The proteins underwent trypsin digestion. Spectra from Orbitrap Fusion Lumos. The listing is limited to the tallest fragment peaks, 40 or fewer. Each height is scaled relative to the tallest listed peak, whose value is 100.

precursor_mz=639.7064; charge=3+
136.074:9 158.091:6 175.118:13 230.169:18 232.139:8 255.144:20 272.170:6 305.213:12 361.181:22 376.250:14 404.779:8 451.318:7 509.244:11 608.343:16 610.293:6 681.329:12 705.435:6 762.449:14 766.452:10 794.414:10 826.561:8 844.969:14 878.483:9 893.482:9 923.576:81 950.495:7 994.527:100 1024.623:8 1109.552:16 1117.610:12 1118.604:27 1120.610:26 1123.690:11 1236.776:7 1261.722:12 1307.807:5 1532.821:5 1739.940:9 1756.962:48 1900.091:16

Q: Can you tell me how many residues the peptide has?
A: Its length is 13 residues.

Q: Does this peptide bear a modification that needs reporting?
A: Yes, this peptide carries a TMTpro tag on the N-terminus, a TMTpro tag on K2 and deamidation on N3.

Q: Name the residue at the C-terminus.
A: Arginine, written R.

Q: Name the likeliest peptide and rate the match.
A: [+304.2071]-AK[+304.2071]N[+0.9840]TVIATGGYGR
Estimated confidence: almost certain, 99%

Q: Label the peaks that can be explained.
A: 136.074: imm Y, 158.091: y1-17, 175.118: y1, 232.139: y2, 305.213: cleaved tag, 376.250: b1, 404.779: b2(2+), 509.244: y5, 610.293: y6, 681.329: y7, 794.414: y8, 893.482: y9, 923.576: b3, 994.527: y10, 1024.623: b4, 1109.552: y11, 1123.690: b5, 1236.776: b6, 1307.807: b7

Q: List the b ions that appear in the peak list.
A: b1, b2, b3, b4, b5, b6 and b7.

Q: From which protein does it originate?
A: Succinate dehydrogenase [ubiquinone] flavoprotein subunit, mitochondrial (Sdha, Q8K2B3), residues 249 to 261.

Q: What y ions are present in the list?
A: y1, y2, y5, y6, y7, y8, y9, y10 and y11.